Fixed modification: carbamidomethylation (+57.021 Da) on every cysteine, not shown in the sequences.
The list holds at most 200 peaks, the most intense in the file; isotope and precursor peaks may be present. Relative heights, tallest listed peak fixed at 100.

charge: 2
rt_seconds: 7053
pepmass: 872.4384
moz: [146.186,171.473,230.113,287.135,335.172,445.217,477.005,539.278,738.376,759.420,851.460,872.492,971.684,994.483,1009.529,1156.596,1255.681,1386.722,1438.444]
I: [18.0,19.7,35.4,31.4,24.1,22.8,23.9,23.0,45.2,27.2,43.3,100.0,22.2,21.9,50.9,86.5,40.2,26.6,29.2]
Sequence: GASAAMVFSALGAAYGTAK 0.90
Modified residues: none
Elemental formula: C77H122N20O24S
Calculated mass: 1742.8662 Da
Mass error: -2.2 ppm
Intensity explained: 46%
Bonds covered: 6 of 18
Source protein: V-type proton ATPase 16 kDa proteolipid subunit c (ATP6V0C, P27449)
Position in protein: 18-36
Taxon: Homo sapiens
Measured neutral mass: 1742.862 Da
Order taken from the database: G1-A4, A5-V7, S9-A10, G12-A14, Y15-K19
Peaks accounted for:
539.278 y5
738.376 y8
851.460 y9
1009.529 y11
1156.596 y12
287.135 b4
230.113 internal ASA

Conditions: Sample from Homo sapiens. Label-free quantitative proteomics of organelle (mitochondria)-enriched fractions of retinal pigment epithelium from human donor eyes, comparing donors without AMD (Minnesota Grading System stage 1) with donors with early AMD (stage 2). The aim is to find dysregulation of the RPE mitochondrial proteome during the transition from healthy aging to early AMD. Conditions of this sample: material: retinal pigment epithelium, organelle-enriched fraction; clinical group: early AMD (Minnesota Grading System stage 2). The digestion used trypsin. The mass spectrometer was Orbitrap Fusion Lumos.